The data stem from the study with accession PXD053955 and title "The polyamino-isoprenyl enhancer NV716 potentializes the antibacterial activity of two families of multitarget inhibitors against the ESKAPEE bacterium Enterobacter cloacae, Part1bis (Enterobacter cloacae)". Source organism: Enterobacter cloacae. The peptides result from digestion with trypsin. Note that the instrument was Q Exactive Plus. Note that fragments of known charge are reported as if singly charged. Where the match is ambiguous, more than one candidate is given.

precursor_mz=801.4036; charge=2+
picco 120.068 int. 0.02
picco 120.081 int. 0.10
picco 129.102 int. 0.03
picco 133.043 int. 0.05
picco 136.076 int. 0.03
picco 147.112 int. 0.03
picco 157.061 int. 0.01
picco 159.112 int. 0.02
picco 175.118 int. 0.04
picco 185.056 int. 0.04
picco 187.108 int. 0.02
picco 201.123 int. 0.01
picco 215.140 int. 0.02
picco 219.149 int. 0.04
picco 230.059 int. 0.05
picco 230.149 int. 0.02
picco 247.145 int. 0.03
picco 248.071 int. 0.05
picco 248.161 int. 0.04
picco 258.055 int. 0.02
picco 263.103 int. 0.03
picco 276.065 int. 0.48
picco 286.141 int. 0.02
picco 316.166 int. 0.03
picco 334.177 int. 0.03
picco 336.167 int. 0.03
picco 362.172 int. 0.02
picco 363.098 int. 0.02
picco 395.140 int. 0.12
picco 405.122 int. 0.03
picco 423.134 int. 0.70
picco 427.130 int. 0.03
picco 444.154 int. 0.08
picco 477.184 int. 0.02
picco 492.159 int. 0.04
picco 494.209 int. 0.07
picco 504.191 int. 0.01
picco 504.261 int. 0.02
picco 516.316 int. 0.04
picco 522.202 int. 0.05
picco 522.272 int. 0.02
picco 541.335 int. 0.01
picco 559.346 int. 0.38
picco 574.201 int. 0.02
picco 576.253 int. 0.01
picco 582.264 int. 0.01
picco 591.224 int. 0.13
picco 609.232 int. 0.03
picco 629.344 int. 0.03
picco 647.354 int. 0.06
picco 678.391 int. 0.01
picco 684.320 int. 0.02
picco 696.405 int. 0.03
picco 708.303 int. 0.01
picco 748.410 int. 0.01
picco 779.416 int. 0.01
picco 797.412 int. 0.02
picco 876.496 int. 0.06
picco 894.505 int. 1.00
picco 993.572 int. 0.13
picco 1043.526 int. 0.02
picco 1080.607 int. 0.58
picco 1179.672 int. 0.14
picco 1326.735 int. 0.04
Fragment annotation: 120.081 imm(F), 129.102 y1-H2O, 133.043 a1, 147.112 y1, 159.112 int VS-CO, 187.108 int VS, 215.140 int TI, 219.149 int FV-CO, 230.149 y2-H2O, 247.145 int FV, 248.071 a2, 248.161 y2, 258.055 b2-H2O, 263.103 int DF, 276.065 b2, 316.166 int FVS-H2O, 334.177 int FVS, 336.167 int PTH, 362.172 int DFV, 395.140 a3, 405.122 b3-H2O, 423.134 b3, 494.209 a4, 504.191 b4-H2O, 522.202 b4, 541.335 y5-H2O, 559.346 y5, 591.224 b5-H2O, 609.232 b5, 647.354 int PTHPTI, 678.391 y6-H2O, 696.405 y6, 708.303 b6, 876.496 y8-H2O, 894.505 y8, 993.572 y9, 1080.607 y10, 1179.672 y11, 1326.735 y12
Possible peptides:
#1 C[+57.0215]DFVSVPTHPTITK, probability 99%
PTMs: carbamidomethylation on C1
Elemental formula: C71H112N18O22S
Calculated mass: 1600.7919 Da
Error: +0.4 ppm
Backbone bonds with an ion: 9 of 13
Order not shown by the fragments: C1-D2, P7-T8, P10-I12